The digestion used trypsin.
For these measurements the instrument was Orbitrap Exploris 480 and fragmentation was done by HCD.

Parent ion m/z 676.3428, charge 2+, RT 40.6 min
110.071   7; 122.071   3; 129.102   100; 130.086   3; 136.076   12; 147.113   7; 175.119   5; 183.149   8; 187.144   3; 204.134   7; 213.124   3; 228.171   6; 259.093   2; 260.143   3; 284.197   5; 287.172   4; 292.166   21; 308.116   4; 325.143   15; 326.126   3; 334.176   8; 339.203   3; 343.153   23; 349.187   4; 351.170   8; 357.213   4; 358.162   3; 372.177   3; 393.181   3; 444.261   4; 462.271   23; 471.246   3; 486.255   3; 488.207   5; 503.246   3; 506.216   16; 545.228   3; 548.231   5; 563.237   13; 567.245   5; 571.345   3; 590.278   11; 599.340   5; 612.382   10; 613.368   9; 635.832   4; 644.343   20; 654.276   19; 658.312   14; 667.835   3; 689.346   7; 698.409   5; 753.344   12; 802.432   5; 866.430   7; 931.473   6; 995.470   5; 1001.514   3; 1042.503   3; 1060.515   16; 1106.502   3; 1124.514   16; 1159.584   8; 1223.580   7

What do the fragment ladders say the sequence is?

From precursor m/z 676.3428 and charge 2+, the neutral mass comes to 1350.671 Da.

y ions, from the C-terminus, starting at water plus a proton (19.018):
y1 147.113: +128.095 = K
y2 204.134: +57.021 = G
y3 351.170: +147.036 = M(+15.99)
y5 567.245: +216.075 = a gap, perhaps D + T, or E + S
y6 654.276: +87.031 = S
y7 753.344: +99.068 = V
y8 866.430: +113.086 = L/I
y9 995.470: +129.040 = E
y10 1124.514: +129.044 = E
y11 1223.580: +99.066 = V
What remains between the final y ion and the whole peptide (MH+)? 128.10 = K

Here is the b series, read from the N-terminus and starting from a proton (1.007):
b2 228.171: +227.164 = a gap, perhaps K + V
b3 357.213: +129.042 = E
b4 486.255: +129.042 = E
b5 599.340: +113.085 = L/I
b6 698.409: +99.069 = V
b(n) 1001.514: +303.105 = a gap, not read here
MH+ less water exceeds the last b ion by 332.15, corresponding to a gap, not read here

Combined: KVEELVS[gap 216.075]M[Oxidation]GK. These steps give only the mass of each gap. Any L could be I.

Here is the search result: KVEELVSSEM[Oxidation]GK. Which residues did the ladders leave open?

SE weighs 216.075, for the gap of 216.075.
The whole peptide comes to 1350.670 Da, against 1350.671 measured.

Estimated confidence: firm
Ion assignments: 129.10: y1-18, 130.09: y1-17, 147.11: y1, 204.13: y2, 228.17: b2, 287.17: y3-64, 339.20: b3-18, 351.17: y3, 357.21: b3, 358.16: int(VEE), 372.18: int(EEL), 471.25: int(VEEL), 486.26: b4, 503.25: y5-64, 567.25: y5, 571.35: a5, 590.28: y6-64, 599.34: b5, 644.34: precursor-64^2, 654.28: y6, 667.84: precursor-17^2, 689.35: y7-64, 698.41: b6, 753.34: y7, 802.43: y8-64, 866.43: y8, 931.47: y9-64, 995.47: y9, 1001.51: b9, 1060.52: y10-64, 1106.50: y10-18, 1124.51: y10, 1159.58: y11-64, 1223.58: y11